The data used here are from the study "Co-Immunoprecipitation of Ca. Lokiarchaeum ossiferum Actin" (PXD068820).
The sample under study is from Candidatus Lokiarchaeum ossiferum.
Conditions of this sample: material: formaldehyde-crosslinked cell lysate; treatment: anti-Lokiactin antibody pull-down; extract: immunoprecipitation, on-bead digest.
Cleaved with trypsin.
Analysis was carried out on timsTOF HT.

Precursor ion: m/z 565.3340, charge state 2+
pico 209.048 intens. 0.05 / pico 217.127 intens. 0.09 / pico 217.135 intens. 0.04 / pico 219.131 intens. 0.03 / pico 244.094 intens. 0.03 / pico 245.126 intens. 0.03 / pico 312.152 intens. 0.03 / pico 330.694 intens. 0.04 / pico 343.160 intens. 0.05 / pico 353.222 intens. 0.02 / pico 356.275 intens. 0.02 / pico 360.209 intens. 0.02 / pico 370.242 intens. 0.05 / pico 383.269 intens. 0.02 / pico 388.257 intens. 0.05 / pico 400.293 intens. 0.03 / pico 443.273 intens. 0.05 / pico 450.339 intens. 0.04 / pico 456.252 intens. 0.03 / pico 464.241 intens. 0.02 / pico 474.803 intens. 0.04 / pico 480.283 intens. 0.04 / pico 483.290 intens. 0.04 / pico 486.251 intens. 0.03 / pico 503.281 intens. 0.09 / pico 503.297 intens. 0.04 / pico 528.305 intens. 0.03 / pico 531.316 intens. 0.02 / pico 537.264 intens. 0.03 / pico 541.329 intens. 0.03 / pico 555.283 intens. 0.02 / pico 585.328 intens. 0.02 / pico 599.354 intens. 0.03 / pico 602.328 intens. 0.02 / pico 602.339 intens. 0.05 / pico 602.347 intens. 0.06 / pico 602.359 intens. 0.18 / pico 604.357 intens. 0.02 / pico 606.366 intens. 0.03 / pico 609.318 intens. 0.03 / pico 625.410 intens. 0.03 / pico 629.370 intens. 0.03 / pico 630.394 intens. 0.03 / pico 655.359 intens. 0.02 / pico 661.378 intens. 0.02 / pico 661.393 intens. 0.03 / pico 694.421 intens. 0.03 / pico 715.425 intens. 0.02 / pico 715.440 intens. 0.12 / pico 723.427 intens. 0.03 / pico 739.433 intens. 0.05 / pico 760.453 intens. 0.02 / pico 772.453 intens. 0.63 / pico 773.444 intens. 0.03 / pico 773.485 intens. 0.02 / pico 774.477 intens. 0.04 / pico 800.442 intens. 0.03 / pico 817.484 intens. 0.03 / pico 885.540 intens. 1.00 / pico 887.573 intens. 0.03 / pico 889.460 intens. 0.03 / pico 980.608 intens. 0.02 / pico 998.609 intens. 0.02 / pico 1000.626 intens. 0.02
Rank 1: MILGLVDQLK
Reliability: 0.99
Other candidates: none
Modified residues: none; Calculated monoisotopic mass: 1128.6577 Da; Mass error: -3.7 ppm; Intensity explained: 57%; Bond coverage: 7 of 9; Taxon: Candidatus Lokiarchaeum
What each peak is:
pico 209.048 intens. 0.05 (n/a) / pico 217.127 intens. 0.09 (n/a) / pico 217.135 intens. 0.04 (a2) / pico 219.131 intens. 0.03 (n/a) / pico 244.094 intens. 0.03 (internal-DQ) / pico 245.126 intens. 0.03 (n/a) / pico 312.152 intens. 0.03 (n/a) / pico 330.694 intens. 0.04 (n/a) / pico 343.160 intens. 0.05 (internal-VDQ) / pico 353.222 intens. 0.02 (n/a) / pico 356.275 intens. 0.02 (n/a) / pico 360.209 intens. 0.02 (n/a) / pico 370.242 intens. 0.05 (y3-H2O) / pico 383.269 intens. 0.02 (n/a) / pico 388.257 intens. 0.05 (y3) / pico 400.293 intens. 0.03 (n/a) / pico 443.273 intens. 0.05 (y8++) / pico 450.339 intens. 0.04 (n/a) / pico 456.252 intens. 0.03 (n/a) / pico 464.241 intens. 0.02 (n/a) / pico 474.803 intens. 0.04 (n/a) / pico 480.283 intens. 0.04 (n/a) / pico 483.290 intens. 0.04 (n/a) / pico 486.251 intens. 0.03 (y4-NH3) / pico 503.281 intens. 0.09 (y4) / pico 503.297 intens. 0.04 (n/a) / pico 528.305 intens. 0.03 (n/a) / pico 531.316 intens. 0.02 (n/a) / pico 537.264 intens. 0.03 (n/a) / pico 541.329 intens. 0.03 (n/a) / pico 555.283 intens. 0.02 (n/a) / pico 585.328 intens. 0.02 (y5-NH3) / pico 599.354 intens. 0.03 (n/a) / pico 602.328 intens. 0.02 (n/a) / pico 602.339 intens. 0.05 (n/a) / pico 602.347 intens. 0.06 (y5) / pico 602.359 intens. 0.18 (n/a) / pico 604.357 intens. 0.02 (n/a) / pico 606.366 intens. 0.03 (n/a) / pico 609.318 intens. 0.03 (n/a) / pico 625.410 intens. 0.03 (n/a) / pico 629.370 intens. 0.03 (n/a) / pico 630.394 intens. 0.03 (n/a) / pico 655.359 intens. 0.02 (n/a) / pico 661.378 intens. 0.02 (n/a) / pico 661.393 intens. 0.03 (n/a) / pico 694.421 intens. 0.03 (n/a) / pico 715.425 intens. 0.02 (n/a) / pico 715.440 intens. 0.12 (y6) / pico 723.427 intens. 0.03 (n/a) / pico 739.433 intens. 0.05 (n/a) / pico 760.453 intens. 0.02 (n/a) / pico 772.453 intens. 0.63 (y7) / pico 773.444 intens. 0.03 (n/a) / pico 773.485 intens. 0.02 (n/a) / pico 774.477 intens. 0.04 (n/a) / pico 800.442 intens. 0.03 (n/a) / pico 817.484 intens. 0.03 (n/a) / pico 885.540 intens. 1.00 (y8) / pico 887.573 intens. 0.03 (n/a) / pico 889.460 intens. 0.03 (n/a) / pico 980.608 intens. 0.02 (y9-H2O) / pico 998.609 intens. 0.02 (y9) / pico 1000.626 intens. 0.02 (n/a)